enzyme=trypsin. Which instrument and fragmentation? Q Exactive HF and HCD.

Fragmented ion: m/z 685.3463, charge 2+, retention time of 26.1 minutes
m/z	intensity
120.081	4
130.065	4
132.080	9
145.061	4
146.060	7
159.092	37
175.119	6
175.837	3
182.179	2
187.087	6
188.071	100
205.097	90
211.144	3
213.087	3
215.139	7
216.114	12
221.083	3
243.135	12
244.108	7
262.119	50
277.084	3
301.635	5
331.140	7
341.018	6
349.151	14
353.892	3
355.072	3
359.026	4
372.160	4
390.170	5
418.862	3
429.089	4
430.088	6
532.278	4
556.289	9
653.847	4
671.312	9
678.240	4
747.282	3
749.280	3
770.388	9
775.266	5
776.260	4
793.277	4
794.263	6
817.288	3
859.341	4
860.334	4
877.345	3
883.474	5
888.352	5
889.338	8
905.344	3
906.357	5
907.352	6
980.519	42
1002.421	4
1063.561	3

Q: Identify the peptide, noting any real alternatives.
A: LEM(ox)PLVDFFSR
Reliability: confident, 99%
Lower-ranked matches: nothing close

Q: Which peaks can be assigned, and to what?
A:
m/z 120.081: imm F
m/z 175.119: y1
m/z 215.139: a2
m/z 243.135: b2
m/z 372.160: b3-H2O
m/z 390.170: b3
m/z 556.289: y4
m/z 671.312: y5
m/z 770.388: y6
m/z 883.474: y7
m/z 980.519: y8
m/z 1063.561: y9-CH4SO

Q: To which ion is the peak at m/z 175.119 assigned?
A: The signal at m/z 175.119 is annotated y1: the last residue (R), charge 1+.

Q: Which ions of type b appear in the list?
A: b2 and b3.

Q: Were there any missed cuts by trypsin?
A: The peptide contains none.

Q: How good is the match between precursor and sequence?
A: The calculated m/z comes out at 685.3447, for an error of +2.4 ppm.